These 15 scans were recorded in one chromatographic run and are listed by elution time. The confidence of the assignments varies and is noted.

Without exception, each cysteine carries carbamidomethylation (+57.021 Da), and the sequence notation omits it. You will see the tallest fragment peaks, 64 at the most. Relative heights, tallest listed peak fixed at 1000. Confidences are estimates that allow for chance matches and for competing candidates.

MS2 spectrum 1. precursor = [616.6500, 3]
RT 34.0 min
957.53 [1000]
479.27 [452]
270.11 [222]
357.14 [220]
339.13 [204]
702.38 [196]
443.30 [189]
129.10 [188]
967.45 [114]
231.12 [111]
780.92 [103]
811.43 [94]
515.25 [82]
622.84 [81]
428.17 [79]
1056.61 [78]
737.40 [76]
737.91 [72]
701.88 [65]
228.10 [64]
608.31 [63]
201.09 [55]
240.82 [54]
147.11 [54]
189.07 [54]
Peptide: unknown

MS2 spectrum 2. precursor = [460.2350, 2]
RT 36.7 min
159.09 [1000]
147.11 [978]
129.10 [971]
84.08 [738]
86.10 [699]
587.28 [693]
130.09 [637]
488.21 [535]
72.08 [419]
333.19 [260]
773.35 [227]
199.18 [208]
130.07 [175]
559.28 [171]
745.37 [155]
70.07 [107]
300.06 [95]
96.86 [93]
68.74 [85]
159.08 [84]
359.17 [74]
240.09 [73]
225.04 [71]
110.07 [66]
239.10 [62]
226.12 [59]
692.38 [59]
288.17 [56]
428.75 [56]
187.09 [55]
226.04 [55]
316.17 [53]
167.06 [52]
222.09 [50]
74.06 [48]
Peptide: SRDEVWK
Probability correct: 0.70
Alternatives: nothing close
Peak assignments:
159.09 [1000] [immonium W]
147.11 [978] [y1]
129.10 [971] [y1-H2O]
84.08 [738] [immonium K-NH3]
86.10 [699] [unknown]
587.28 [693] [b5]
130.09 [637] [y1-NH3]
488.21 [535] [b4]
72.08 [419] [immonium V]
333.19 [260] [y2]
773.35 [227] [b6]
199.18 [208] [unknown]
130.07 [175] [unknown]
559.28 [171] [a5]
745.37 [155] [a6]
70.07 [107] [unknown]
300.06 [95] [unknown]
96.86 [93] [unknown]
68.74 [85] [unknown]
159.08 [84] [unknown]
359.17 [74] [b3]
240.09 [73] [unknown]
225.04 [71] [unknown]
110.07 [66] [unknown]
239.10 [62] [unknown]
226.12 [59] [unknown]
692.38 [59] [unknown]
288.17 [56] [unknown]
428.75 [56] [unknown]
187.09 [55] [unknown]
226.04 [55] [unknown]
316.17 [53] [y2-NH3]
167.06 [52] [unknown]
222.09 [50] [unknown]
74.06 [48] [unknown]

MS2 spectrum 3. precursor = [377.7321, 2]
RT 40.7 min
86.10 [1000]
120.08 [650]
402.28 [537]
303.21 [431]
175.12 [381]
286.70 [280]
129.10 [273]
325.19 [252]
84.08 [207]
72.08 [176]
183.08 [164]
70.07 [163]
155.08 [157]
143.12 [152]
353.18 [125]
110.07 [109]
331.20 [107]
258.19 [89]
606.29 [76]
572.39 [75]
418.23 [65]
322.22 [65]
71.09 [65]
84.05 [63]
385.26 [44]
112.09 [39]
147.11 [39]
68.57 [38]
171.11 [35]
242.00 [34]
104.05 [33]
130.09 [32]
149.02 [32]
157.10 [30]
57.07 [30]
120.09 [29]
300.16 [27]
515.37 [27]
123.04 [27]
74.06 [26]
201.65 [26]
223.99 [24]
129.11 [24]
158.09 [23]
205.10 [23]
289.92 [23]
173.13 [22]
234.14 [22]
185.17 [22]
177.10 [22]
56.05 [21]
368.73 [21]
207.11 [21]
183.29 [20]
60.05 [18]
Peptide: [-17.0265]-QAGLVKR
Probability correct: 0.90
Alternatives: nothing close
Peak assignments:
86.10 [1000] [immonium L/I]
120.08 [650] [unknown]
402.28 [537] [y3]
303.21 [431] [y2]
175.12 [381] [y1]
286.70 [280] [y5^2]
129.10 [273] [unknown]
325.19 [252] [a4]
84.08 [207] [immonium K-NH3]
72.08 [176] [immonium V]
183.08 [164] [b2]
70.07 [163] [unknown]
155.08 [157] [a2]
143.12 [152] [GL-CO internal]
353.18 [125] [b4]
110.07 [109] [unknown]
331.20 [107] [unknown]
258.19 [89] [y4^2]
606.29 [76] [unknown]
572.39 [75] [y5]
418.23 [65] [unknown]
322.22 [65] [y6^2]
71.09 [65] [unknown]
84.05 [63] [a1]
385.26 [44] [y3-NH3]
112.09 [39] [immonium R-NH3]
147.11 [39] [unknown]
68.57 [38] [unknown]
171.11 [35] [GL internal]
242.00 [34] [unknown]
104.05 [33] [unknown]
130.09 [32] [unknown]
149.02 [32] [unknown]
157.10 [30] [unknown]
57.07 [30] [unknown]
120.09 [29] [unknown]
300.16 [27] [unknown]
515.37 [27] [y4]
123.04 [27] [unknown]
74.06 [26] [unknown]
201.65 [26] [unknown]
223.99 [24] [unknown]
129.11 [24] [immonium R]
158.09 [23] [y1-NH3]
205.10 [23] [unknown]
289.92 [23] [unknown]
173.13 [22] [unknown]
234.14 [22] [unknown]
185.17 [22] [unknown]
177.10 [22] [unknown]
56.05 [21] [unknown]
368.73 [21] [prec-H2O^2]
207.11 [21] [unknown]
183.29 [20] [unknown]
60.05 [18] [unknown]

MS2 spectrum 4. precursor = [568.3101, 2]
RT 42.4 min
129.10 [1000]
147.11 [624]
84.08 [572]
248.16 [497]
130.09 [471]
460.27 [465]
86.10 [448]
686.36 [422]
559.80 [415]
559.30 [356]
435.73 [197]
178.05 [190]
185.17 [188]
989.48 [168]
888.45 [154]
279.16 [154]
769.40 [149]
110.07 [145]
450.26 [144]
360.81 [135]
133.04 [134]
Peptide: RGFVPETTTK
Probability correct: 0.90
Alternatives: nothing close
Peak assignments:
129.10 [1000] [y1-H2O]
147.11 [624] [y1]
84.08 [572] [immonium K-NH3]
248.16 [497] [y2]
130.09 [471] [y1-NH3]
460.27 [465] [b4]
86.10 [448] [unknown]
686.36 [422] [b6]
559.80 [415] [prec-NH3^2]
559.30 [356] [prec-H2O^2]
435.73 [197] [b8-H2O^2]
178.05 [190] [unknown]
185.17 [188] [unknown]
989.48 [168] [unknown]
888.45 [154] [b8]
279.16 [154] [b5^2]
769.40 [149] [b7-H2O]
110.07 [145] [unknown]
450.26 [144] [y4]
360.81 [135] [unknown]
133.04 [134] [unknown]

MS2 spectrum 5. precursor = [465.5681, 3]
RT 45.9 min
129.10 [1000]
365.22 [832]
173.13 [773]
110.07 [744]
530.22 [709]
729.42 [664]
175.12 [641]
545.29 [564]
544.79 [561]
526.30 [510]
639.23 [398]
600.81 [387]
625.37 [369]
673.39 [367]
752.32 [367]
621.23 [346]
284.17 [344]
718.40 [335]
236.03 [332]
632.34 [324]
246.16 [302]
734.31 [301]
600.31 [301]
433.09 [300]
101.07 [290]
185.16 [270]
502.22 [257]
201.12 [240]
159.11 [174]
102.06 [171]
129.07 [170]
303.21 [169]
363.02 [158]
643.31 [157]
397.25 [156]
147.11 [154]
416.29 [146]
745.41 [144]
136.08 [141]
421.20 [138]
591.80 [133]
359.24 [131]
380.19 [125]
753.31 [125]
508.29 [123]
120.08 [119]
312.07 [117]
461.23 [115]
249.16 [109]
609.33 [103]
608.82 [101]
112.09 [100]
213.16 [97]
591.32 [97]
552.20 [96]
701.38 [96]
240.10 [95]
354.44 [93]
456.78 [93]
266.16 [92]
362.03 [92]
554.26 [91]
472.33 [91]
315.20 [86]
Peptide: not identified

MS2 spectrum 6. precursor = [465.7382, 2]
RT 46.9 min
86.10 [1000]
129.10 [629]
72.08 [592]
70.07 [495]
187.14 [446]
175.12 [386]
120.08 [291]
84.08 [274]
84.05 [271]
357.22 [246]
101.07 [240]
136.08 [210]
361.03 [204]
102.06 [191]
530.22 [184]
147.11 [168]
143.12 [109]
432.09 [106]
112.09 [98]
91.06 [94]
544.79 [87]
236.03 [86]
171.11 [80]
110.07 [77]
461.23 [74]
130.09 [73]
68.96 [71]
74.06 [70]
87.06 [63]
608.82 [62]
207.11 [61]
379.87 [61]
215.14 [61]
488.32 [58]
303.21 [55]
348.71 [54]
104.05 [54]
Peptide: none found

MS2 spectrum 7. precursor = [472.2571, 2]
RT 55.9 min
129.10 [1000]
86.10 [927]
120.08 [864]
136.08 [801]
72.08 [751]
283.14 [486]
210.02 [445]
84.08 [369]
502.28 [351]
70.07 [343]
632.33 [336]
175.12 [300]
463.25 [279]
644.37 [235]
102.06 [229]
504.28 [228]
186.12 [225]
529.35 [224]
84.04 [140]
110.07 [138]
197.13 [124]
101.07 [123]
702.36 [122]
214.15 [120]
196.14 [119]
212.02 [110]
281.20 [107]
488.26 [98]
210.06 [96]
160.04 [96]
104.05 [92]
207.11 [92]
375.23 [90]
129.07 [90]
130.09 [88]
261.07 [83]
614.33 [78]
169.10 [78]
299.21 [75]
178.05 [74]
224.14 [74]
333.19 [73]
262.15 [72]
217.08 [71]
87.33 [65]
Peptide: none found

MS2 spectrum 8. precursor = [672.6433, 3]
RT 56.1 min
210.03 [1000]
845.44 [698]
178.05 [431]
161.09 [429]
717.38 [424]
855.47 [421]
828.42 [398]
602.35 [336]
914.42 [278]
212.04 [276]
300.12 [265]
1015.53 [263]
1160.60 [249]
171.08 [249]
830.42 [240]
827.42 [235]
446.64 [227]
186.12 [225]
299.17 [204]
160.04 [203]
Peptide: TSEESNHSEAVQDVNLEK
Probability correct: 0.90
Alternatives: nothing close
Peak assignments:
210.03 [1000] [unknown]
845.44 [698] [y7]
178.05 [431] [unknown]
161.09 [429] [a2]
717.38 [424] [y6]
855.47 [421] [unknown]
828.42 [398] [y7-NH3]
602.35 [336] [y5]
914.42 [278] [y16^2]
212.04 [276] [unknown]
300.12 [265] [b3-H2O]
1015.53 [263] [unknown]
1160.60 [249] [unknown]
171.08 [249] [b2-H2O]
830.42 [240] [unknown]
827.42 [235] [y7-H2O]
446.64 [227] [unknown]
186.12 [225] [unknown]
299.17 [204] [AVQ internal]
160.04 [203] [unknown]

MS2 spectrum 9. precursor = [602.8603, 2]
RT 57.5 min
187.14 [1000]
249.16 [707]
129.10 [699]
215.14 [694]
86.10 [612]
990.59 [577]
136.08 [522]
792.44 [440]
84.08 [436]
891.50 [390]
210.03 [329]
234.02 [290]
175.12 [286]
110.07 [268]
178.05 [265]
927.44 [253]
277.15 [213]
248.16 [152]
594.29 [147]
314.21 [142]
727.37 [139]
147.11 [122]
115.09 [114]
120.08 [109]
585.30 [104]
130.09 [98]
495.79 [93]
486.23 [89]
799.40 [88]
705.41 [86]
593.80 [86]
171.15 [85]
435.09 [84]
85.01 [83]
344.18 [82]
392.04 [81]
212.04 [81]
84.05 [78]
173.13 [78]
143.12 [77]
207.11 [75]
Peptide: TIVVSTKLDTK
Probability correct: 0.95
Alternatives: nothing close
Peak assignments:
187.14 [1000] [a2]
249.16 [707] [unknown]
129.10 [699] [y1-H2O]
215.14 [694] [b2]
86.10 [612] [immonium L/I]
990.59 [577] [y9]
136.08 [522] [unknown]
792.44 [440] [y7]
84.08 [436] [immonium K-NH3]
891.50 [390] [y8]
210.03 [329] [unknown]
234.02 [290] [unknown]
175.12 [286] [unknown]
110.07 [268] [unknown]
178.05 [265] [unknown]
927.44 [253] [unknown]
277.15 [213] [unknown]
248.16 [152] [y2]
594.29 [147] [unknown]
314.21 [142] [b3]
727.37 [139] [unknown]
147.11 [122] [y1]
115.09 [114] [unknown]
120.08 [109] [unknown]
585.30 [104] [unknown]
130.09 [98] [y1-NH3]
495.79 [93] [y9^2]
486.23 [89] [unknown]
799.40 [88] [unknown]
705.41 [86] [y6]
593.80 [86] [unknown]
171.15 [85] [unknown]
435.09 [84] [unknown]
85.01 [83] [unknown]
344.18 [82] [unknown]
392.04 [81] [unknown]
212.04 [81] [unknown]
84.05 [78] [unknown]
173.13 [78] [unknown]
143.12 [77] [unknown]
207.11 [75] [unknown]

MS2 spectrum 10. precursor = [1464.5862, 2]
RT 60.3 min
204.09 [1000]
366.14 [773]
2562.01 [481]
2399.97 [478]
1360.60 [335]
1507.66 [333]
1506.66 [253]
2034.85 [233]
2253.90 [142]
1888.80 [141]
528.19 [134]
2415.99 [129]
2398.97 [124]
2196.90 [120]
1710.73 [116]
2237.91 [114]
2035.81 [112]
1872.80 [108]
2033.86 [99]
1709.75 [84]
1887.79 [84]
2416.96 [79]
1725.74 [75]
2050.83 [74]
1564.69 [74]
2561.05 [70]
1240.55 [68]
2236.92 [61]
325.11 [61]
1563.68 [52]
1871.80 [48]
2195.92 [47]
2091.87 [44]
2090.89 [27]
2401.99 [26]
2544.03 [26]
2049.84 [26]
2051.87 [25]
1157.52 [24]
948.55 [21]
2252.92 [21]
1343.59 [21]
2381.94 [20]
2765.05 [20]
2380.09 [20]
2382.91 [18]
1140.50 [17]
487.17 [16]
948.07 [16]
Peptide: unidentified

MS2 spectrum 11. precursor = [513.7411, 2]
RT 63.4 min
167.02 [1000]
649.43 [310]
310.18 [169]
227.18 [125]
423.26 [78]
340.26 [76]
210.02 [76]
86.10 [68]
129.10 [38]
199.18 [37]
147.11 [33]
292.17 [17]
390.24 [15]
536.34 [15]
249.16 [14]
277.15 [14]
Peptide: MCPTNIYK
Probability correct: 0.65
Alternatives: nothing close
Peak assignments:
167.02 [1000] [unknown]
649.43 [310] [unknown]
310.18 [169] [y2]
227.18 [125] [unknown]
423.26 [78] [y3]
340.26 [76] [unknown]
210.02 [76] [unknown]
86.10 [68] [immonium L/I]
129.10 [38] [y1-H2O]
199.18 [37] [unknown]
147.11 [33] [y1]
292.17 [17] [y2-H2O]
390.24 [15] [unknown]
536.34 [15] [unknown]
249.16 [14] [unknown]
277.15 [14] [unknown]

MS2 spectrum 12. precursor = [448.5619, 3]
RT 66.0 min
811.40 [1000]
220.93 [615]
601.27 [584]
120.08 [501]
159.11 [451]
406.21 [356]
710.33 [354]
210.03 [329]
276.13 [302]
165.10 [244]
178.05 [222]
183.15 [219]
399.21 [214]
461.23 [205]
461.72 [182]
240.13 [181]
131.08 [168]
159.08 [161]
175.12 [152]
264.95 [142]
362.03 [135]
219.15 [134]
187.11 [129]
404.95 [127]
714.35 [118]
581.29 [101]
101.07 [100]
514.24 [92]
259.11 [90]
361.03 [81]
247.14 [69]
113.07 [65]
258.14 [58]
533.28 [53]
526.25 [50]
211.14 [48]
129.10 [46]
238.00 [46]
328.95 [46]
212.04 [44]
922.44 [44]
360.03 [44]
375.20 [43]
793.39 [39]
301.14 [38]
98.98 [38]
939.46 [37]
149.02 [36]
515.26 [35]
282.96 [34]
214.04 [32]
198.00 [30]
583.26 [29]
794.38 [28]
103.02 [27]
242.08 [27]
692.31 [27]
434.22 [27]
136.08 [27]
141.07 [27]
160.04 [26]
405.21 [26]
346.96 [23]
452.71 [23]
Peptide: not identified

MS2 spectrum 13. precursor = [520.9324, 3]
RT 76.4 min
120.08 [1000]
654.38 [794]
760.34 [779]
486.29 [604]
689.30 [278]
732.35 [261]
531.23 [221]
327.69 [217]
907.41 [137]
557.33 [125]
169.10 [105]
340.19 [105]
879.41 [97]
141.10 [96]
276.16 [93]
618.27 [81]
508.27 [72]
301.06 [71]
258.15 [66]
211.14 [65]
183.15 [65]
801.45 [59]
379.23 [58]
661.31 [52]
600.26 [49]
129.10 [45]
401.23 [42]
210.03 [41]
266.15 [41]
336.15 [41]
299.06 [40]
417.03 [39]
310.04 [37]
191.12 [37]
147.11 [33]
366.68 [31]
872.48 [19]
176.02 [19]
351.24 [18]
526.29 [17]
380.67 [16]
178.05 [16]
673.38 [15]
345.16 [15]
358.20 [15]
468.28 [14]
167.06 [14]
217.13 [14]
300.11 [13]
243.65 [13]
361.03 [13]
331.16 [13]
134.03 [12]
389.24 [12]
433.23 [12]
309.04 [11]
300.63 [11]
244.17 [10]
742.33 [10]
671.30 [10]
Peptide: none found

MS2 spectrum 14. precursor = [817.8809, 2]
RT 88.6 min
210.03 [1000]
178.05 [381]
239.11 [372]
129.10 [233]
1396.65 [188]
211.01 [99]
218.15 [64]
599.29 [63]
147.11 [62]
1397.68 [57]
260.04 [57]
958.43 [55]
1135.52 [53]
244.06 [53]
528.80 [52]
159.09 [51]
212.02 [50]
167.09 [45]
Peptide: THFNELSQMAEEAK
Probability correct: 0.85
Alternatives: nothing close
Peak assignments:
210.03 [1000] [unknown]
178.05 [381] [unknown]
239.11 [372] [b2]
129.10 [233] [y1-H2O]
1396.65 [188] [y12]
211.01 [99] [unknown]
218.15 [64] [y2]
599.29 [63] [unknown]
147.11 [62] [y1]
1397.68 [57] [unknown]
260.04 [57] [unknown]
958.43 [55] [unknown]
1135.52 [53] [y10]
244.06 [53] [unknown]
528.80 [52] [unknown]
159.09 [51] [unknown]
212.02 [50] [unknown]
167.09 [45] [unknown]

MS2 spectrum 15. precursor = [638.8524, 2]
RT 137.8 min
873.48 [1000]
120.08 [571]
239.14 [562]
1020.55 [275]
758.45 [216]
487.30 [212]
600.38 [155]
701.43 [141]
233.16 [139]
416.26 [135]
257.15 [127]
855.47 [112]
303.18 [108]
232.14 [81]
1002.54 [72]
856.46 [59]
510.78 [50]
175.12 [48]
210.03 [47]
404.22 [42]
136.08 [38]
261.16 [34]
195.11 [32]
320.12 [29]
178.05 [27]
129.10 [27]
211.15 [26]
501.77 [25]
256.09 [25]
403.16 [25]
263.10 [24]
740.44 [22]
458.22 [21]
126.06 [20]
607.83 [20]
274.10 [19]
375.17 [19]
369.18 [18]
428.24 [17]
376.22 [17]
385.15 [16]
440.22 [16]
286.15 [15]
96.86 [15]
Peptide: no reliable match

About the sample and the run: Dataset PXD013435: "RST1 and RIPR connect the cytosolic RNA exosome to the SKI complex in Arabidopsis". This one is from Arabidopsis thaliana. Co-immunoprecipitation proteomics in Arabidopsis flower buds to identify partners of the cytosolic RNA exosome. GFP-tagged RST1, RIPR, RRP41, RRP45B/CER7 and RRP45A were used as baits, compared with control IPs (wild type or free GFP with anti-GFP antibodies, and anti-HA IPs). Flower buds lysed in Tris/NaCl/Triton buffer; anti-GFP (or anti-HA control) magnetic microbead IP on MACS columns; on-bead elution, trypsin digestion; nanoLC-MS/MS on EASY-nLC 1000 with Q Exactive Plus. Sample details: strain: Col-0; material: flower buds. Digestion enzyme: trypsin.